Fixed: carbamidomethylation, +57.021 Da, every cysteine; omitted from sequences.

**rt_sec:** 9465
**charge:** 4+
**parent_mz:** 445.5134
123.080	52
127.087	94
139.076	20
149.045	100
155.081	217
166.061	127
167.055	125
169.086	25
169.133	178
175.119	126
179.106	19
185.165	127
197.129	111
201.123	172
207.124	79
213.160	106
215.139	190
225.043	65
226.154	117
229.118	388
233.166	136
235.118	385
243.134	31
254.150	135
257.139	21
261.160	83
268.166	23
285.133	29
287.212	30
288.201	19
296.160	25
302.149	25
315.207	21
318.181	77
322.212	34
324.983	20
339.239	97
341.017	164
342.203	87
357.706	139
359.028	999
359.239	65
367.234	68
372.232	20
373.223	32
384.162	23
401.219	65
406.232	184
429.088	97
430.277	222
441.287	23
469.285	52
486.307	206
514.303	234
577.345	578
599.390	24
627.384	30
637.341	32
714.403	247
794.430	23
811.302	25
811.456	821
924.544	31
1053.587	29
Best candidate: FLGPVIVEIPHFAALR
Match confidence: very strong, 99%
Mods: none
Precursor error: +0.1 ppm
Source protein: Ankyrin-2 (Ank2, Q8C8R3)
Measured neutral mass: 1778.024 Da
Order not shown by the fragments: F1-L2, P4-V5
What each peak is: y1 (175.119) | y2 (288.201) | y3 (359.239) | y4 (430.277) | y5 (577.345) | y6 (714.403) | y6^2 (357.706) | y7 (811.456) | y7^2 (406.232) | y8 (924.544) | y9 (1053.587) | b2 (261.160) | b3 (318.181) | b5 (514.303) | b6 (627.384) | y7-NH3 (794.430) | a2 (233.166) | a5 (486.307) | a6 (599.390) | internal GPV (254.150) | internal LGP (268.166) | internal IVE (342.203) | internal LGPV (367.234) | internal PHFAAL (637.341)

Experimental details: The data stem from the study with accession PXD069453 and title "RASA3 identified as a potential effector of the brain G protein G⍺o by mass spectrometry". The sample originates from Mus musculus. Experimental condition: material: whole brain lysate immunoprecipitate; treatment: anti-Gαo IP, GDP; dose: 100 µM nucleotide; extract: gel plug in-gel tryptic digest. Digestion enzyme: trypsin. Acquisition details: instrument Q Exactive Plus, fragmentation HCD.